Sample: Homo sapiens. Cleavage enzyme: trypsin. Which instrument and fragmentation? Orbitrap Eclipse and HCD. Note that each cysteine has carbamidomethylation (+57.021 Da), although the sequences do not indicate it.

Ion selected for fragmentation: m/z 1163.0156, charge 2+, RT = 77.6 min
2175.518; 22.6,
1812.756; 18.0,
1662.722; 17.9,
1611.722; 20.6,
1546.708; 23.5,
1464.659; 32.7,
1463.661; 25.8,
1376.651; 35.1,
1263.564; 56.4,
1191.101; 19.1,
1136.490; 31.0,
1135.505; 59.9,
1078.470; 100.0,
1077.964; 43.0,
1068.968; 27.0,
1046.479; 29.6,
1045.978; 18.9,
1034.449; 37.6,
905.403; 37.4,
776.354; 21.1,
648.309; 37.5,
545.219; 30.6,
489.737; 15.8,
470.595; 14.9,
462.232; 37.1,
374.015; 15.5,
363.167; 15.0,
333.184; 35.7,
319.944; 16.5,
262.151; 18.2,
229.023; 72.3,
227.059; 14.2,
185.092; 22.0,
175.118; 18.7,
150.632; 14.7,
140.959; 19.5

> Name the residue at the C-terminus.
That is arginine (R).

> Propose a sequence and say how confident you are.
GLPSSASDM[Oxidation]SLQTEEQWEASR
Est. probability: 99%
Other possibilities: -

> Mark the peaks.
175.118 y1 | 185.092 int(PS) | 262.151 y2 | 333.184 y3 | 462.232 y4 | 545.219 int(PSSASD) | 648.309 y5 | 776.354 y6 | 905.403 y7 | 1034.449 y8 | 1068.968 y19-H2O++ | 1077.964 y19++ | 1078.470 y19++ 13C | 1135.505 y9 | 1263.564 y10 | 1376.651 y11 | 1463.661 y12 | 1464.659 y12 13C | 1546.708 y13-CH4SO | 1812.756 y15

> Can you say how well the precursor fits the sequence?
Calc. m/z 1163.0186, error -2.6 ppm.

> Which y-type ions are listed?
y1, y2, y3, y4, y5, y6, y7, y8, y9, y10, y11, y12, y15 and y19.

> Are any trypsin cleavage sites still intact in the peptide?
No.

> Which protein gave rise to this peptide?
Protein bassoon (BSN, Q9UPA5), residues 2530 to 2550.